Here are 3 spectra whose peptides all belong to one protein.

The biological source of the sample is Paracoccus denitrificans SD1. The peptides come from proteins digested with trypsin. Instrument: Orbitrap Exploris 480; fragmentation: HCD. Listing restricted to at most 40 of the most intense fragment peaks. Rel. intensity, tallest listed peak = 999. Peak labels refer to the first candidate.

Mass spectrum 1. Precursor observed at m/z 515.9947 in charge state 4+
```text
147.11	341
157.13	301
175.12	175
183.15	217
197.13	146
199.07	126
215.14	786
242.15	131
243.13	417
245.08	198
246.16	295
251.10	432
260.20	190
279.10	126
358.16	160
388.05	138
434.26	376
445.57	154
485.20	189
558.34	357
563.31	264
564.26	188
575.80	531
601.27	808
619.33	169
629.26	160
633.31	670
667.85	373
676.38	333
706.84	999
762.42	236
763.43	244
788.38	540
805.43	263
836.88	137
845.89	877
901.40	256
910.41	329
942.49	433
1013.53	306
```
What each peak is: 147.11 (y1+ +K); 260.20 (y2+ +L); 434.26 (y4+ +SS); 563.31 (y5+ +E); 676.38 (y6+ +L); 805.43 (y7+ +E); 942.49 (y8+ +H); 1013.53 (y9+ +A); 575.80 (y10++ +H); 633.31 (y11++ +D); 706.84 (y12++ +F); 788.38 (y13++ +Y); 845.89 (y14++ +D); 564.26 (y14+++); 910.41 (y15++ +E); 242.15 (b3+ +GAL); 836.88 (y14-H2O++); 215.14 (int. LE-CO); 243.13 (int. LE); 245.08 (int. ED); 251.10 (int. DY-CO); 279.10 (int. DY); 358.16 (int. LED)
Match: GALEDYFDHAHELESSLK, secure

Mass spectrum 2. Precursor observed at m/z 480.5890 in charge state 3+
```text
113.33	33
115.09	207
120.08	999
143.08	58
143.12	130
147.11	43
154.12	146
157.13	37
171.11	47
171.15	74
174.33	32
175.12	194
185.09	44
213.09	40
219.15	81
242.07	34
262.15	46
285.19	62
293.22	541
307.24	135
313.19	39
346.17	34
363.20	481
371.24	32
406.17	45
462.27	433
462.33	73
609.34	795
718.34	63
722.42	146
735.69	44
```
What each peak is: 175.12 (y1+ +R); 262.15 (y2+ +S); 363.20 (y3+ +T); 462.27 (y4+ +V); 609.34 (y5+ +F); 722.42 (y6+ +I); 143.08 (b2+ +AA); 313.19 (b4+ +GI); 718.34 (b7+ +EEF); 346.17 (y3-NH3+); 115.09 (a2+); 285.19 (a4+); 143.12 (int. GI-CO); 171.11 (int. GI); 120.08 (imm(F))
Match: AAGIEEFIFVTSR, secure

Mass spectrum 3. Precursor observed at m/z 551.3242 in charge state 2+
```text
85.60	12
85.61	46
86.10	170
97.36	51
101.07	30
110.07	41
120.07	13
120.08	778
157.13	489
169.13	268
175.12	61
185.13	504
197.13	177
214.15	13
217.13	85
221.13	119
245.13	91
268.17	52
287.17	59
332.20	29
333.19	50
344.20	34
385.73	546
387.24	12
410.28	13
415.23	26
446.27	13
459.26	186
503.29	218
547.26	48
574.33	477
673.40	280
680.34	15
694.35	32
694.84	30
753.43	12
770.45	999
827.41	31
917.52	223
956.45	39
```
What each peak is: 175.12 (y1+ +R); 333.19 (y3+ +GT); 446.27 (y4+ +L); 503.29 (y5+ +G); 574.33 (y6+ +A); 673.40 (y7+ +V); 770.45 (y8+ +P); 385.73 (y8++); 917.52 (y9+ +F); 459.26 (y9++); 185.13 (b2+ +AI); 332.20 (b3+ +F); 753.43 (y8-NH3+); 157.13 (a2+); 169.13 (int. PV-CO); 197.13 (int. PV); 217.13 (int. FP-CO); 245.13 (int. FP); 268.17 (int. PVA); 344.20 (int. FPV); 415.23 (int. FPVA); 86.10 (imm(L/I)); 120.08 (imm(F))
Match: AIFPVAGLGTR, secure

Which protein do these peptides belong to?
UTP--glucose-1-phosphate uridylyltransferase (Pden_2297, A1B4E4).

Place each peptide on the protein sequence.
AIFPVAGLGTR (8-18), AAGIEEFIFVTSR (48-60), GALEDYFDHAHELESSLK (63-80).

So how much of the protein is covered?
14% of the protein: 42 of 296 residues.